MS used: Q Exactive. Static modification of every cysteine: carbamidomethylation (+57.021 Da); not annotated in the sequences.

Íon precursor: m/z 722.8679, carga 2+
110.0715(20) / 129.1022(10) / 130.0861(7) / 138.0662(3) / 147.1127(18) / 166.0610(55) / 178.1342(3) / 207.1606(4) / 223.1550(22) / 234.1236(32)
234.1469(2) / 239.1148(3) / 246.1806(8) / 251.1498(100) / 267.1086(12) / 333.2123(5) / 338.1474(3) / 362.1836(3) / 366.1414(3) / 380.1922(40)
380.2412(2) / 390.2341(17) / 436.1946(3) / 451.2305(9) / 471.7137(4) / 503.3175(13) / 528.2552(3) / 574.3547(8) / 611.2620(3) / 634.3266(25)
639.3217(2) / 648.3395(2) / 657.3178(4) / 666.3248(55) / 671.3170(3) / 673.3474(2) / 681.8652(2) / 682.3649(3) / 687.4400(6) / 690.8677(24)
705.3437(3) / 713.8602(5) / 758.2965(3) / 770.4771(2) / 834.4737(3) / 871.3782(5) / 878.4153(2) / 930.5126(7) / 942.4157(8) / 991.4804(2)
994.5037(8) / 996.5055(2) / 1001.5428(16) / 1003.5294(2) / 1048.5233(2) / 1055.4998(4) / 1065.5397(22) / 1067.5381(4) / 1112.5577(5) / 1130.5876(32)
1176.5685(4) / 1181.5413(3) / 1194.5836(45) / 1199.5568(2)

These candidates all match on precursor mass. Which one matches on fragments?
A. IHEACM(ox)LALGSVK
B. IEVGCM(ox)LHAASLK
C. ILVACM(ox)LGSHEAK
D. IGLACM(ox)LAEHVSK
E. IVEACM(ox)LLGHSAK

IHEACM(ox)LALGSVK, listed as A.

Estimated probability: 99%
Annotation:
imm(H)	110.07
y1-H2O	129.10
y1-NH3	130.09
y1	147.11
a2	223.16
int HE-CO	239.11
y2	246.18
b2	251.15
int HE	267.11
y3	333.21
int HEA	338.15
b3-H2O	362.18
b3	380.19
y4	390.23
b7++	436.19
b4	451.23
b8++	471.71
y5	503.32
b9++	528.26
y6	574.35
b5	611.26
y12-CH4SO++	634.33
y12-H2O++	657.32
y12++	666.32
y7	687.44
p-CH4SO++	690.87
p-H2O++	713.86
b6	758.30
y8-CH4SO	770.48
y8	834.47
b7	871.38
b8-CH4SO	878.42
y9-CH4SO	930.51
b8	942.42
y9	994.50
y10-CH4SO	1001.54
y10-NH3	1048.52
b9	1055.50
y10	1065.54
y11-CH4SO	1130.59
y11-H2O	1176.57
b11-H2O	1181.54
y11	1194.58
b11	1199.56